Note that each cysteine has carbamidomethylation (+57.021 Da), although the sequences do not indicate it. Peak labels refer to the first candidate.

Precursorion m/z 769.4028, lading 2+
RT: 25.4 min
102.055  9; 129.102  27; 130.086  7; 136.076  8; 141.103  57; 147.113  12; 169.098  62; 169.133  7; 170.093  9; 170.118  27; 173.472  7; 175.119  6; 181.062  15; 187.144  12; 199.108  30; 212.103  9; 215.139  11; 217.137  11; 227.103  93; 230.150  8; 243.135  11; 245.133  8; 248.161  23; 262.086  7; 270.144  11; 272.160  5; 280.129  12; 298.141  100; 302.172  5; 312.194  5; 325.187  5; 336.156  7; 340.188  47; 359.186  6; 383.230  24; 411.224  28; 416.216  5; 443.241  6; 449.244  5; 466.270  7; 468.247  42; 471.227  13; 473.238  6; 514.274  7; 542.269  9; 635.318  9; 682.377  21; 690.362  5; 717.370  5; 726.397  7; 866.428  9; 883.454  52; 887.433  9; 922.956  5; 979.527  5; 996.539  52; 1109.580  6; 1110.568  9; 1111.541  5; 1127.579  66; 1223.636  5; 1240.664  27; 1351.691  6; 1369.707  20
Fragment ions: 147.113 -> y_1, 248.161 -> y_2, 468.247 -> y_4, 682.377 -> y_5, 883.454 -> y_7, 996.539 -> y_8, 1240.664 -> y_10, 1369.707 -> y_11, 169.098 -> b_2, 298.141 -> b_3, 411.224 -> b_4, 542.269 -> b_5, 1127.579 -> b_10, 129.102 -> y_1-H2O, 130.086 -> y_1-NH3, 230.150 -> y_2-H2O, 866.428 -> y_7-NH3, 1223.636 -> y_10-NH3, 1351.691 -> y_11-H2O, 280.129 -> b_3-H2O, 141.103 -> a_2, 270.144 -> a_3, 383.230 -> a_4, 514.274 -> a_5, 199.108 -> internal-PE-CO, 215.139 -> internal-EI-CO, 217.137 -> internal-IM-CO, 227.103 -> internal-PE, 243.135 -> internal-EI, 245.133 -> internal-IM, 272.160 -> internal-K(hib)G, 302.172 -> internal-SK(hib), 340.188 -> internal-PEI, 416.216 -> internal-NSK(hib), 471.227 -> internal-PEIM, 473.238 -> internal-NSK(hib)G, 102.055 -> immonium E, 136.076 -> immonium Y
What it could be:
1) APEIMLNSK(hib)GYTK (90%)
Calculated mass: 1536.7858 Da; Error: +3.4 ppm; Share of listed intensity explained: 82%; Cleavages seen: 10 of 12; Precursor neutral mass: 1536.791 Da; Order taken from the database: A1-P2, N7-S8

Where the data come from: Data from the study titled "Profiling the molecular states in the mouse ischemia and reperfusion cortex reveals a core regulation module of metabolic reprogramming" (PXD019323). organism=Mus musculus. The proteins were cleaved with trypsin. Mass spectrometer Q Exactive Plus, fragmentation HCD.